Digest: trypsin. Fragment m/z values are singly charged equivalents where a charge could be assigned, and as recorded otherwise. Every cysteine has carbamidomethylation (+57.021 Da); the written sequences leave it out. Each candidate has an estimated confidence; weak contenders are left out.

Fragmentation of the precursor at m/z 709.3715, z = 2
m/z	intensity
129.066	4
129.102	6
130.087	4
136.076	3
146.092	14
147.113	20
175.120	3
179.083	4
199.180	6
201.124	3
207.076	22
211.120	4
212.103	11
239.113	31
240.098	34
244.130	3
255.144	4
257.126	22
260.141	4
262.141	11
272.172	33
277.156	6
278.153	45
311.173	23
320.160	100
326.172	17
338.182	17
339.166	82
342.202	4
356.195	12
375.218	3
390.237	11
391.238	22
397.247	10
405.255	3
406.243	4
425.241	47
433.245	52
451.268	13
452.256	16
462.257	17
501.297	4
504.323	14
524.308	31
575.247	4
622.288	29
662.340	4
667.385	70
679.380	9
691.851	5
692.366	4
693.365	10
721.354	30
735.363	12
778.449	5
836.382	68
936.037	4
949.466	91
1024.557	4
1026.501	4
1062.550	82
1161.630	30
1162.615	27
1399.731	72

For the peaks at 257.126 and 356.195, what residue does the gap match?
The peaks are 99.069 apart, matching valine (V) with residue mass 99.068.

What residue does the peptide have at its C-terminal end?
The residue is lysine (K).

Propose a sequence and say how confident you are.
QQVLIDVCSLDK
Estimated probability: 99%

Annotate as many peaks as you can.
y1-18 = 129.102 | y1-17 = 130.087 | y1 = 147.113 | int(SL) = 201.124 | b2-18 = 239.113 | b2-17 = 240.098 | y2-18 = 244.130 | b2 = 257.126 | y2 = 262.141 | b3-18 = 338.182 | b3-17 = 339.166 | int(LID) = 342.202 | b3 = 356.195 | b4-18 = 451.268 | b4-17 = 452.256 | y4 = 462.257 | y5 = 622.288 | b6-18 = 679.380 | y6 = 721.354 | b7-18 = 778.449 | y7 = 836.382 | y8 = 949.466 | b9-17 = 1026.501 | y9 = 1062.550 | y10 = 1161.630

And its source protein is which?
General transcription factor IIH subunit 3 (SFRICE_012595, A0A2H1VT08, Spodoptera frugiperda), residues 172 to 183; the same sequence is also encoded elsewhere (other genes: 2).

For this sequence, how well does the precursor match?
With a calculated m/z of 709.3714, the error comes to +0.1 ppm.